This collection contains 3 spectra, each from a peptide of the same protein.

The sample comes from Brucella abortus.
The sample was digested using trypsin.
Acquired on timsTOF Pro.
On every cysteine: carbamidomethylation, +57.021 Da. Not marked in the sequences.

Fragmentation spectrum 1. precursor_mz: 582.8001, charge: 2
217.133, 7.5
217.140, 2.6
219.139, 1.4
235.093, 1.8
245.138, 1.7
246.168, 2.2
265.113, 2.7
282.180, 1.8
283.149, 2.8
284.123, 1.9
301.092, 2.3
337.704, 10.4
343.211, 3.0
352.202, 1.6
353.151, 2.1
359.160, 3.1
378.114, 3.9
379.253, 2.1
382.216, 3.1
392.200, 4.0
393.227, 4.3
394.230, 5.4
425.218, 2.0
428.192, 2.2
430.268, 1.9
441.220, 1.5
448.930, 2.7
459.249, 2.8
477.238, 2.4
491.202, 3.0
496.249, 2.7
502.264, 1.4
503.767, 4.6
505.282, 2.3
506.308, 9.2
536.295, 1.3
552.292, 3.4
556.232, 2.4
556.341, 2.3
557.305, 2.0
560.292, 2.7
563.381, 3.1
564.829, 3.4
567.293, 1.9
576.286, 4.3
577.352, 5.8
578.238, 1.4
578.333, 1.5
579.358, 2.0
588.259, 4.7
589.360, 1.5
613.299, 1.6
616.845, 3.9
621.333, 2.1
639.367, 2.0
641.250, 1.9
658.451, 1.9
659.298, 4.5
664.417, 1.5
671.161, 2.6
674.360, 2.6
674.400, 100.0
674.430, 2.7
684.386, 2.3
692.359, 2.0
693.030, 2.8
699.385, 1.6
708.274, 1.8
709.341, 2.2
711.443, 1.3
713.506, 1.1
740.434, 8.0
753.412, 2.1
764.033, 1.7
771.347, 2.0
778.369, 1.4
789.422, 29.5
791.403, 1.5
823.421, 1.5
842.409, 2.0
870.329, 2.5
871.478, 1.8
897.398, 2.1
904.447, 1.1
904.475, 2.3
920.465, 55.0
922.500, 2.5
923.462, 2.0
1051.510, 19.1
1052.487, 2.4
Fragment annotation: 393.227 (y3 +FAR), 506.308 (y4 +L), 577.352 (y5 +A), 674.400 (y6 +P), 337.704 (y6++), 789.422 (y7 +D), 920.465 (y8 +M), 1051.510 (y9 +M), 491.202 (b4), 588.259 (b5 +P), 659.298 (b6 +A), 217.140 (a2), 282.180 (PAL internal), 284.123 (DPA internal), 378.114 (MMD internal)
Candidate: IMMDPALFAR
Estimated confidence: 0.99

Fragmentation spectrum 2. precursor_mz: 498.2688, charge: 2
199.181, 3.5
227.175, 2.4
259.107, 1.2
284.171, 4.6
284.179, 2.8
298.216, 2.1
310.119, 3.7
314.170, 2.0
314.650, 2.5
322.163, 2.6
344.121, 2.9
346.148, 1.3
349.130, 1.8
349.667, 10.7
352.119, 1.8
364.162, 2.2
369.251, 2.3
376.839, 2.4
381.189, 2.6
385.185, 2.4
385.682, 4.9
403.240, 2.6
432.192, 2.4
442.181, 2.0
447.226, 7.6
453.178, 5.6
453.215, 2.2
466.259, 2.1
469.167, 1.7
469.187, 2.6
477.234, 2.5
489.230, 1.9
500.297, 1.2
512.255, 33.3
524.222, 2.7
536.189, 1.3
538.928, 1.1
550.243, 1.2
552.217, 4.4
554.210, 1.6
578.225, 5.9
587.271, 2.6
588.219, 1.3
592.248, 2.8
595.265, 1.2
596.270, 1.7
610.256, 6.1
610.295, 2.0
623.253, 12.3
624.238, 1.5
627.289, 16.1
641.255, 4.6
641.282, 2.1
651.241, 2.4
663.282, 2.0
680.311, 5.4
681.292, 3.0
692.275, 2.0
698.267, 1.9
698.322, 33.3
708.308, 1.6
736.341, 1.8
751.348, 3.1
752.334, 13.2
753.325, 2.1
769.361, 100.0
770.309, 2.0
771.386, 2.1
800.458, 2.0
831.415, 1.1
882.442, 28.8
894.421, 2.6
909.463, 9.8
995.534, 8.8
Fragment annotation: 284.171 (y2 +HK), 512.255 (y5 +GGN), 627.289 (y6 +D), 698.322 (y7 +A), 349.667 (y7++), 769.361 (y8 +A), 385.185 (y8++), 882.442 (y9 +I), 227.175 (b2 +LI), 298.216 (b3 +A), 369.251 (b4 +A), 381.189 (y3-NH3), 610.256 (y6-NH3), 680.311 (y7-H2O), 681.292 (y7-NH3), 751.348 (y8-H2O), 752.334 (y8-NH3), 466.259 (b5-H2O), 831.415 (b9-H2O), 199.181 (a2), 995.534 (precursor), 344.121 (DGGN internal)
Candidate: LIAADGGNHK
Estimated confidence: 0.99

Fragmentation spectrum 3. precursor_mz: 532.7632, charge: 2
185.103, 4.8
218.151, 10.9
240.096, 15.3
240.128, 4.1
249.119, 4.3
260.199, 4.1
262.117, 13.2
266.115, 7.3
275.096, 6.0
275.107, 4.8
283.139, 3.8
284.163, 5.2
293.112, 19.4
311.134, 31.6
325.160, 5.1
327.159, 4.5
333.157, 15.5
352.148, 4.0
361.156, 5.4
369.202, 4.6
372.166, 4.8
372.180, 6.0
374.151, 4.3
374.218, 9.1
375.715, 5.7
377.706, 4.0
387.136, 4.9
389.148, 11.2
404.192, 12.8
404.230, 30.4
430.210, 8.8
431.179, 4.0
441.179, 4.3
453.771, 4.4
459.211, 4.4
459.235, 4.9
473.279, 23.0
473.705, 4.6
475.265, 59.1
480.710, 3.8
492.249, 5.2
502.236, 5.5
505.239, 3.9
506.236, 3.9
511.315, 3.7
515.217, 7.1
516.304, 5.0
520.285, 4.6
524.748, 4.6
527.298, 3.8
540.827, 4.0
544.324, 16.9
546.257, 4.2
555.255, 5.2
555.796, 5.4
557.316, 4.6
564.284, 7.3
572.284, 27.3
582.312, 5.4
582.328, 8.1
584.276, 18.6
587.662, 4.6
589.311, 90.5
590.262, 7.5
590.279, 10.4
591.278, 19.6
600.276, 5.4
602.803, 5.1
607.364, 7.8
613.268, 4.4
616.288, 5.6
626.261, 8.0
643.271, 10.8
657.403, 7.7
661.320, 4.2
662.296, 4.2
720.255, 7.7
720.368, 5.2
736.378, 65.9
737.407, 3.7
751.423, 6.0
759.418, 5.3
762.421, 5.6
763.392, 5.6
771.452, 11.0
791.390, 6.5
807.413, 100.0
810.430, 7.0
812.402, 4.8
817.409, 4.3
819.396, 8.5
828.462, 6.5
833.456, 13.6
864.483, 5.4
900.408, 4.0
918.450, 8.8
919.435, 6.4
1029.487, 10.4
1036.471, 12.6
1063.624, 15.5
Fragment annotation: 218.151 (y2 +AK), 404.230 (y3 +W), 475.265 (y4 +A), 589.311 (y5 +N), 736.378 (y6 +F), 807.413 (y7 +A), 590.262 (b5), 572.284 (y5-NH3), 918.450 (y8-NH3), 240.096 (b2-H2O), 311.134 (b3-H2O), 900.408 (b8-H2O), 262.117 (FN internal), 333.157 (AFN internal), 372.166 (NAW internal), 404.192 (AFNA internal)
Candidate: EQAFNAWAK
Estimated confidence: 0.99
Likely co-fragmented peptide: EYNLALGQR [z=2] - 293.112 (b2), 544.324 (y5), 591.278 (b5), 657.403 (y6), 771.452 (y7)

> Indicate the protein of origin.
Dcp, peptidyl-dipeptidase Dcp (dcp, Q578Z9).

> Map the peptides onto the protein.
IMMDPALFAR (109-118), EQAFNAWAK (243-251), LIAADGGNHK (325-334).

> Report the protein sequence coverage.
29 of 682 residues; coverage 4%.